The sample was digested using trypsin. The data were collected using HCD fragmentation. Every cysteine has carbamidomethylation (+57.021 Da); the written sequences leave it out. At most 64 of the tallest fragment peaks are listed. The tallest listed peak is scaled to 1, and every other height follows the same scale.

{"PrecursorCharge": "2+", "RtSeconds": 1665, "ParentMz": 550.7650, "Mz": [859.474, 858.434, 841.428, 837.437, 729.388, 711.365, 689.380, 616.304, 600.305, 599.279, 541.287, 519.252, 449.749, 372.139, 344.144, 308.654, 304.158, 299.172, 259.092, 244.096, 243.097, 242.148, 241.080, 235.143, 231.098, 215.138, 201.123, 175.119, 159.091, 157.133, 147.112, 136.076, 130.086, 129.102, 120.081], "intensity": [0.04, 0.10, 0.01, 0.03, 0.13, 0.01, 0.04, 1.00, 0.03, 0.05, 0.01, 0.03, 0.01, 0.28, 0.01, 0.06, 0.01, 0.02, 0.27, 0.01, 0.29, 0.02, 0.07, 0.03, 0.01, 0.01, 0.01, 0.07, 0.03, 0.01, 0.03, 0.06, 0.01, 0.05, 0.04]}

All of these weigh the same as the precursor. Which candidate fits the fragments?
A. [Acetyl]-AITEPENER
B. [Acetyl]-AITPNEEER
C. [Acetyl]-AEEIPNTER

Choice C, [Acetyl]-AEEIPNTER.

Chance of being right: 0.99
Peak labels: y1+ (175.119); y2+ (304.158); y4+ (519.252); y5+ (616.304); y5++ (308.654); y6+ (729.388); y7+ (858.434); b2+ (243.097); b3+ (372.139); y5-NH3+ (599.279); a3+ (344.144); int. TE (231.098); int. EE-H2O (241.080); int. EE (259.092)